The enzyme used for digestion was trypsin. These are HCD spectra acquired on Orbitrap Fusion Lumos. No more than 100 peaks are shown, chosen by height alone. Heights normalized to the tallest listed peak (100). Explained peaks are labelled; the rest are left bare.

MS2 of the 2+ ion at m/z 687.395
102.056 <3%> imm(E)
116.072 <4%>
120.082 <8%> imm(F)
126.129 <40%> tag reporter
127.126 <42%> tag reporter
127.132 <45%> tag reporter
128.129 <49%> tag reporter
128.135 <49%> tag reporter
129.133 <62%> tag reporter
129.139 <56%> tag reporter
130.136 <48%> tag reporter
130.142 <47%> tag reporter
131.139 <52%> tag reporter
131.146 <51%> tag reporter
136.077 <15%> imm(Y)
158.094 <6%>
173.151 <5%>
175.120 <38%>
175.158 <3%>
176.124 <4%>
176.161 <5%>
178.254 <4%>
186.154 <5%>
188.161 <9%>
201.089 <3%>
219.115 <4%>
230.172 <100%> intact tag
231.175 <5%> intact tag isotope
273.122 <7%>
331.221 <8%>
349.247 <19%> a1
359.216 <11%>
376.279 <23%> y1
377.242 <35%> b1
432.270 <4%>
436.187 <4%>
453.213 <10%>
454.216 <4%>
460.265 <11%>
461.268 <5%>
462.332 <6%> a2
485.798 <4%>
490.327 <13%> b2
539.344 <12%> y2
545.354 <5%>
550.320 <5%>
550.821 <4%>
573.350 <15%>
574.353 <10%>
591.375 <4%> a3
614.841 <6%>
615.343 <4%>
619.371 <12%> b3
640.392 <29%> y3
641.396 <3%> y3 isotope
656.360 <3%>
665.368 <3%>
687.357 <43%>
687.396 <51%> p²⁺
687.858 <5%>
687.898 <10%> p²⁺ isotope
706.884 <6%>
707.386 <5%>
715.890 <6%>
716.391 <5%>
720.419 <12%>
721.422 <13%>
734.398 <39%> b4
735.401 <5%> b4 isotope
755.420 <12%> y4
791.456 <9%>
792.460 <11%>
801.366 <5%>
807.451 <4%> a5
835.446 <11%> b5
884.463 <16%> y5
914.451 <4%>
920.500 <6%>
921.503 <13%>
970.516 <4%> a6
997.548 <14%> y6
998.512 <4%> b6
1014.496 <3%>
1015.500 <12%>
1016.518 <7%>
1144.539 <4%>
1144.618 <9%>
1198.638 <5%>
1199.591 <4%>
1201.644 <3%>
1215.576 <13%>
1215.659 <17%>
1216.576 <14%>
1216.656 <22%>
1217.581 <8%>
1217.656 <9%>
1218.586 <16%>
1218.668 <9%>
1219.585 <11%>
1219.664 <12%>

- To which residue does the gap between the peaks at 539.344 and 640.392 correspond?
  That is a gap of 101.048, so it matches threonine (T) (residue mass 101.048).

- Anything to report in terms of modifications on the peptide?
  Yes. Modification(s): a TMT 6/10/11-plex tag on the N-terminus and a TMT 6/10/11-plex tag on K7.

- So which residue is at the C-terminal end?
  K = lysine.

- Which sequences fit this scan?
  (tmt)-FIEDTYK(tmt) [0.99]
Probably co-isolated: (tmt)-ETLFAEYDR [z=2] - 175.120 -> y1 | 453.213 -> y3 | 460.265 -> b2 | 573.350 -> b3 | 720.419 -> b4 | 791.456 -> b5 | 920.500 -> b6 | 1014.496 -> y8